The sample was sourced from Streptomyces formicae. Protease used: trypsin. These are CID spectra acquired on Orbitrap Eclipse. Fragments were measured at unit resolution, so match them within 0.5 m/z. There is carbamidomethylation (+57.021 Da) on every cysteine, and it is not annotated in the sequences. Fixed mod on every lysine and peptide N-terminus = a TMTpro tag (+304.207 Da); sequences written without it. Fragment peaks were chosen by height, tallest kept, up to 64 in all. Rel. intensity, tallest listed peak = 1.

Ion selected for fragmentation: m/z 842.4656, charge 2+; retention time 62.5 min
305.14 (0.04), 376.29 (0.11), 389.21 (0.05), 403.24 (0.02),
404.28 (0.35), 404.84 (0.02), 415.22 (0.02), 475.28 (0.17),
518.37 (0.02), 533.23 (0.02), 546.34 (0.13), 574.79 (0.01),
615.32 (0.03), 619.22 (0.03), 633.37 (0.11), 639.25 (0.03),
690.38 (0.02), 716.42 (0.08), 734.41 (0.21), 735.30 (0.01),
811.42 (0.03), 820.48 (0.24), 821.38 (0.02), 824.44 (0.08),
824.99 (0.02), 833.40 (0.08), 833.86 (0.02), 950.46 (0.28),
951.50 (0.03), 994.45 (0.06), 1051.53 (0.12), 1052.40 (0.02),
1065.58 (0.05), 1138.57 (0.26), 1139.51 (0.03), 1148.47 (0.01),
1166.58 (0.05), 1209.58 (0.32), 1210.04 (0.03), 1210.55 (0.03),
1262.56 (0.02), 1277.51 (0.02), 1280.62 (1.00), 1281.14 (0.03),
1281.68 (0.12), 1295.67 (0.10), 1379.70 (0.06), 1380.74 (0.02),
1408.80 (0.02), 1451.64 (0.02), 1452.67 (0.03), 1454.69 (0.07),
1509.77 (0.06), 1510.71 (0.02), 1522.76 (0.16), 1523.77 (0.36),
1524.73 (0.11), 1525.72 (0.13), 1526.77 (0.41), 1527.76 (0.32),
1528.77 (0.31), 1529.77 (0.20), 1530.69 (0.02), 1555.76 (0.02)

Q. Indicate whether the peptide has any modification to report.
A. No.

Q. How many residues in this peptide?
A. It contains 13 residues.

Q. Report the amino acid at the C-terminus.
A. Arginine (R).

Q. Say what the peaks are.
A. {"376.29": "a1", "389.21": "y3", "404.28": "b1", "475.28": "b2", "546.34": "b3", "615.32": "b4-H2O", "619.22": "y5", "633.37": "b4", "690.38": "y6", "716.42": "b5-H2O", "734.41": "b5", "735.30": "b5 isotope", "833.40": "prec-H2O^2", "950.46": "y8", "951.50": "y8 isotope", "994.45": "b7", "1051.53": "y9", "1052.40": "y9 isotope", "1065.58": "b8", "1138.57": "y10", "1139.51": "y10 isotope", "1166.58": "b9", "1209.58": "y11", "1277.51": "b10-H2O", "1280.62": "y12", "1295.67": "b10", "1408.80": "b11", "1509.77": "b12", "1510.71": "b12 isotope"}

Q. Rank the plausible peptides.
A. VAASTPYATELTR
Match confidence: 99%